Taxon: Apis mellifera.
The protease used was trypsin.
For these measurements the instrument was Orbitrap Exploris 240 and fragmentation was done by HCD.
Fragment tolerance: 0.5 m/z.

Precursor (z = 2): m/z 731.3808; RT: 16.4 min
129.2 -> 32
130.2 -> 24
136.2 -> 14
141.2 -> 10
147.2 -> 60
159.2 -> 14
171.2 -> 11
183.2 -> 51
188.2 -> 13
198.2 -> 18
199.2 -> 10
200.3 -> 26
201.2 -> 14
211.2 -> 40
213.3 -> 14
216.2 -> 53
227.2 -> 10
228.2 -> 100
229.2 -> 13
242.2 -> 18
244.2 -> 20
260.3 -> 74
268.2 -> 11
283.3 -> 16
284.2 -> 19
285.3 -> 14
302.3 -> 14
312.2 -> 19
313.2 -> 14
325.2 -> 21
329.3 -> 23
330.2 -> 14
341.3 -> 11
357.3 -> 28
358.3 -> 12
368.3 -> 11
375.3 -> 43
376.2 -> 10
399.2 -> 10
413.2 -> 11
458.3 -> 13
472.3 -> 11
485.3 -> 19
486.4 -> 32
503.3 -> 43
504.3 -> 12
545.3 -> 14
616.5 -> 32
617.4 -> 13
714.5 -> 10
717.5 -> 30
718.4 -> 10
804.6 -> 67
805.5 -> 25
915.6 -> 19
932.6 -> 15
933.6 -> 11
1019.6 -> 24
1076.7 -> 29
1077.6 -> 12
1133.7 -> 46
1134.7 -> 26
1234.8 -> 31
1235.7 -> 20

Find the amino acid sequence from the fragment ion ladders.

The 2+ precursor ion, m/z 731.3808, has neutral mass 1460.747 Da.

y fragments, read from the C-terminus, starting with one water and one proton (19.018):
y1 147.2: +128.2 = K/Q
y2 260.3: +113.1 = L/I
y3 375.3: +115.0 = D
y4 503.3: +128.0 = K/Q
y5 616.5: +113.2 = L/I
y6 717.5: +101.0 = T
y7 804.6: +87.1 = S
y8 932.6: +128.0 = K/Q
y9 1019.6: +87.0 = S
y10 1076.7: +57.1 = G
y11 1133.7: +57.0 = G
y12 1234.8: +101.1 = T
From the last y ion up to MH+: 227.0 = a gap that may be A + R, or K/Q + V, or L/I + N (this step gives no order)

b series, N-terminal end first, starting from the mass of a proton (1.007):
b2 228.2: +227.2 = a gap that may be A + R, or K/Q + V, or L/I + N (this step gives no order)
b3 329.3: +101.1 = T

Partial sequence: <gap 227.2>TGGS(K/Q)STL(K/Q)DL(K/Q). Each L may be isoleucine.

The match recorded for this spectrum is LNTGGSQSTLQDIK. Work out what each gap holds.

LN weighs 227.127, for the gap of 227.2.
Whole peptide: calculated 1460.747 Da, measured 1460.747.

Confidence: 99%
Interpreted peaks:
* 129.2 = y1-H2O
* 147.2 = y1
* 200.3 = a2
* 211.2 = b2-NH3
* 228.2 = b2
* 242.2 = y2-H2O
* 260.3 = y2
* 312.2 = b3-NH3
* 329.3 = b3
* 368.3 = b4-H2O
* 375.3 = y3
* 376.2 = y3+i
* 485.3 = y4-H2O
* 486.4 = y4-NH3
* 503.3 = y4
* 504.3 = y4+i
* 616.5 = y5
* 617.4 = y5+i
* 717.5 = y6
* 718.4 = y6+i
* 804.6 = y7
* 805.5 = y7+i
* 915.6 = y8-NH3
* 932.6 = y8
* 933.6 = y8+i
* 1019.6 = y9
* 1076.7 = y10
* 1077.6 = y10+i
* 1133.7 = y11
* 1134.7 = y11+i
* 1234.8 = y12
* 1235.7 = y12+i